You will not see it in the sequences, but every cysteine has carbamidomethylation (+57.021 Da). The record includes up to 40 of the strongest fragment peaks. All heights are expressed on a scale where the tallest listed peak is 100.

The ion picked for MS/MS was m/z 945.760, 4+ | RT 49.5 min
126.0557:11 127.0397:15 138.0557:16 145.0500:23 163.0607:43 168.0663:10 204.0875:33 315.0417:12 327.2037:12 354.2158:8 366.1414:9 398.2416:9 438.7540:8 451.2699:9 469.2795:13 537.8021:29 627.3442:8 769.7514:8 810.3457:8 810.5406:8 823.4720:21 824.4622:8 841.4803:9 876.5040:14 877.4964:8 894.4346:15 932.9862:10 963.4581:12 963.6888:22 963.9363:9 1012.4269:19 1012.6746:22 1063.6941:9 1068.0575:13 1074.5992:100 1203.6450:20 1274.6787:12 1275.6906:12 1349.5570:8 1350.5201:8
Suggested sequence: VVQAASATLPTVPQKPSQNFQIQAAEPTPTQVYIR picked at isotope +1
Certainty: 35%
Competing matches: VVQAASATLPTVPQKPSQN(+0.98)FQIQAAEPTPTQVYIR - 15%; VVQAASATLPTVPQKPSQNFQ(+0.98)IQAAEPTPTQVYIR - 10%; VVQAASATLPTVPQKPSQNFQIQ(+0.98)AAEPTPTQVYIR - 10%; anything else - 30%
Observed mass: 3779.011 Da (M+1 peak)
Explained peaks, taking the likeliest candidate: 451.2699 = y3 | 876.5040 = y7 | 438.7540 = y7²⁺ | 1074.5992 = y9 | 537.8021 = y9²⁺ | 1203.6450 = y10 | 1274.6787 = y11 | 327.2037 = b3 | 398.2416 = b4 | 469.2795 = b5 | 627.3442 = b7 | 841.4803 = b9 | 823.4720 = b9-H2O | 824.4622 = b9-NH3 | 354.2158 = int PQK | 1275.6906 = y11 isotope

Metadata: The biological material was derived from Homo sapiens. The digest was prepared with trypsin. Fragmentation | HCD.